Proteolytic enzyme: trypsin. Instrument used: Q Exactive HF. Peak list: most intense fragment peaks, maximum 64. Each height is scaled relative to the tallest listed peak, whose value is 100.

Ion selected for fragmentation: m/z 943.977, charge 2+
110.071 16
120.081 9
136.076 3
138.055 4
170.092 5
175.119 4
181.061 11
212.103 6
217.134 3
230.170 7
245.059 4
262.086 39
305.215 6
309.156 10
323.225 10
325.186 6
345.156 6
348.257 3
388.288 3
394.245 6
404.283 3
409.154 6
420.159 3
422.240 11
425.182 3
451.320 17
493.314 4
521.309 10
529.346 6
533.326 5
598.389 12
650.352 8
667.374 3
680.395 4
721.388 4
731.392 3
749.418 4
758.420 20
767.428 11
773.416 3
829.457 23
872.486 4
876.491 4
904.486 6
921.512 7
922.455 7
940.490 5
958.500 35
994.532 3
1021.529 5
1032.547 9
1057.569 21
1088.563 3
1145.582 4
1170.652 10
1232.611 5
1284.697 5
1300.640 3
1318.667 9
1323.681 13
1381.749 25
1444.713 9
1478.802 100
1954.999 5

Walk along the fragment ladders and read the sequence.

The precursor's neutral mass is 1885.939 Da, given m/z 943.977 and charge 2+.

The y ions, taken from the C-terminus, build up from water plus a proton (19.018):
y1 451.320: +432.302 = K(+304.21)
y2 598.389: +147.069 = F
y3 758.420: +160.031 = C(+57.02)
y4 829.457: +71.037 = A
y5 958.500: +129.043 = E
y6 1057.569: +99.069 = V
y7 1170.652: +113.083 = L/I
y8 1284.697: +114.045 = N
y9 1381.749: +97.052 = P
y10 1478.802: +97.053 = P
End of the y ladder to MH+: 408.14 = a gap, left open

b series, reading in from the N-terminus, initial value a proton (1.007):
b2 262.086: +261.079 = perhaps C(+57.02) + T, or M(+15.99) + N (order unknown)
b3 409.154: +147.068 = F

What the steps support is <gap 261.079>FPPNLVEAC[+57.0215]FK[+304.2071]; they leave the rest open. L is written for L/I.

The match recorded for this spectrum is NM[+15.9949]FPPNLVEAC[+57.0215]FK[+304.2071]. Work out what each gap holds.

Gap 261.079 -> NM[+15.9949] (261.078)
Calculated mass 1885.939 Da; observed 1885.939 Da.

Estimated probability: 99%
Peaks accounted for:
  120.08 imm F
  212.10 internal PN
  245.06 b2-NH3
  262.09 b2
  305.22 whole tag
  309.16 internal PPN
  325.19 internal PNL
  345.16 b3-CH4SO
  409.15 b3
  422.24 internal PPNL
  451.32 y1
  521.31 internal PPNLV
  598.39 y2
  650.35 internal PPNLVE
  731.39 y10-NH3++
  758.42 y3
  829.46 y4
  940.49 y5-H2O
  958.50 y5
  1057.57 y6
  1170.65 y7
  1284.70 y8
  1381.75 y9
  1478.80 y10